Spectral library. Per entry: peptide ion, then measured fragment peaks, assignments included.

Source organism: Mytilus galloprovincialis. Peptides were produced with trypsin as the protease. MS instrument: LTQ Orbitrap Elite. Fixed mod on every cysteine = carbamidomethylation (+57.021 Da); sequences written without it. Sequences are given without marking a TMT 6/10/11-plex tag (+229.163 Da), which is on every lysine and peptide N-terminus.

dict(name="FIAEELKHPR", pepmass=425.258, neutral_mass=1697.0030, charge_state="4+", mass_to_charge=[102.0547,110.0714,112.0872,120.0810,122.1962,125.0221,132.7928,132.8203,134.6234,136.0757,136.3103,140.6507,142.6297,152.1627,157.1335,170.4887,175.1190,178.0506,179.9762,187.1446,194.4255,194.9818,201.4842,203.1584,205.3035,206.6648,223.0827,227.1030,230.1703,242.1875,251.2477,255.1460,255.2610,257.2553,259.7642,259.8788,261.2688,272.1725,275.9200,277.9295,283.8117,291.2818,303.7847,323.0370,343.2538,349.2442,357.7202,367.0209,376.2761,377.2388,382.6188,391.0528,392.2044,393.4769,394.2664,409.2312,419.6309,431.5490,433.2975,436.2082,444.0777,462.3294,490.3222,507.3845,523.3443,541.3423,561.3594,580.3671,600.3932,688.9336,690.4031,690.4594,692.4767,716.2930,743.8238,777.1324,815.5785,819.4451,820.4957,846.3401,850.4218,854.4243,872.3438,979.5304,982.5356,1050.5657,1053.5728,1139.4655,1229.4401,1234.8667,1257.9963,1265.5393,1272.0146,1275.9597,1302.4688,1305.2195,1343.2993,1380.8320,1464.1509,1627.5144], intensity=[0.293,0.485,0.073,0.232,0.058,0.047,0.049,0.050,0.048,0.081,0.041,0.044,0.048,0.044,0.045,0.045,0.197,0.047,0.055,0.141,0.045,0.045,0.048,0.047,0.062,0.054,0.065,0.046,0.822,0.114,0.471,0.168,0.395,0.475,0.048,0.051,0.582,0.335,0.055,0.051,0.054,0.049,0.062,0.046,0.055,0.248,0.068,0.049,0.082,1.000,0.054,0.062,0.090,0.072,0.092,0.075,0.084,0.058,0.070,0.059,0.055,0.110,0.657,0.057,0.062,0.078,0.254,0.133,0.065,0.069,0.174,0.136,0.067,0.073,0.066,0.070,0.066,0.098,0.086,0.068,0.074,0.071,0.076,0.081,0.116,0.107,0.087,0.088,0.090,0.108,0.086,0.094,0.090,0.091,0.121,0.088,0.086,0.115,0.099,0.111], ion=["Imm-E","Imm-H","Imm-R-NH3","Imm-F","","","","","","","","","","","","","y1","","","","","","","","","","","","cleaved tag","","","y2-NH3","","","","","","y2","","","","","","","","a1","","","","b1","","","y3-NH3","","","y3","","","","","","a2","b2","","","","b3","","int(ELK)","","b4","","","","","","","b5","","","","","","","","","","","","","","","","","","","","","",""])
Estimated probability: 0.99

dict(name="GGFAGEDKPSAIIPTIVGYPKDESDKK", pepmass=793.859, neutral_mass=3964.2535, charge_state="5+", mass_to_charge=[103.0551,120.0806,136.0758,140.7090,142.3940,160.9991,163.4925,171.1125,174.0582,175.1189,181.0976,184.7905,199.1080,222.3437,222.9168,225.5150,230.1703,238.1184,248.1810,251.2475,255.2608,256.1294,257.2553,259.2616,261.2689,265.9854,276.7058,287.1922,289.5536,294.1802,312.1913,330.2706,338.1357,338.4868,341.2186,354.2801,359.0136,376.2762,411.2608,416.1608,424.1575,458.0518,468.2820,482.3001,539.3429,546.3236,562.3236,574.2863,592.3533,610.8397,619.3375,660.3539,671.3843,682.0544,702.4132,704.3927,724.9038,726.4698,733.5337,739.4135,748.3804,817.4815,841.9730,850.4617,854.7764,863.4115,875.2724,927.5400,956.3514,977.0620,1056.7455,1064.6309,1076.1134,1133.6458,1146.6411,1179.6580,1219.6450,1339.6584,1365.4802,1431.7007,1476.8308,1478.8528,1480.8462,1529.7542,1585.8213,1588.8700,1611.0930,1633.9646,1640.8949,1697.9026,1701.9554,1751.2087,1752.8654,1774.7960,1883.5065,1884.8956,1940.2253,1973.9244,1979.2653,2264.2971], intensity=[0.044,0.086,0.142,0.041,0.049,0.041,0.042,0.044,0.041,0.100,0.074,0.042,0.115,0.044,0.044,0.044,0.629,0.052,0.099,1.000,0.899,0.070,0.816,0.072,0.967,0.042,0.045,0.042,0.041,0.063,0.073,0.094,0.054,0.046,0.051,0.060,0.045,0.161,0.065,0.054,0.057,0.046,0.061,0.049,0.071,0.218,0.069,0.052,0.065,0.092,0.051,0.063,0.082,0.055,0.055,0.054,0.073,0.123,0.156,0.113,0.115,0.106,0.055,0.053,0.053,0.727,0.055,0.100,0.064,0.106,0.068,0.094,0.062,0.066,0.069,0.094,0.076,0.093,0.073,0.102,0.215,0.188,0.100,0.083,0.157,0.403,0.086,0.121,0.129,0.143,0.244,0.099,0.089,0.086,0.099,0.117,0.095,0.084,0.084,0.347], ion=["","Imm-F","Imm-Y","","","","","","","","","","","","","","cleaved tag","int(PSA-H2O)","","","","int(PSA)","","","","","","b1","","int(IPT-H2O)","int(IPT)","","","","","","","y1","int(PTIV)","","","","int(PTIVG)","","","","b4","","","b8²⁺","b5","","","","","","","","y2","","b6","y8²⁺","","","","b7","","y10²⁺","","y11²⁺","","y5","b18-H2O²⁺","","","y6","","","","","","","","","","b12","","y8","","","b13","","","","","","","","","y14"])
Estimated probability: 0.99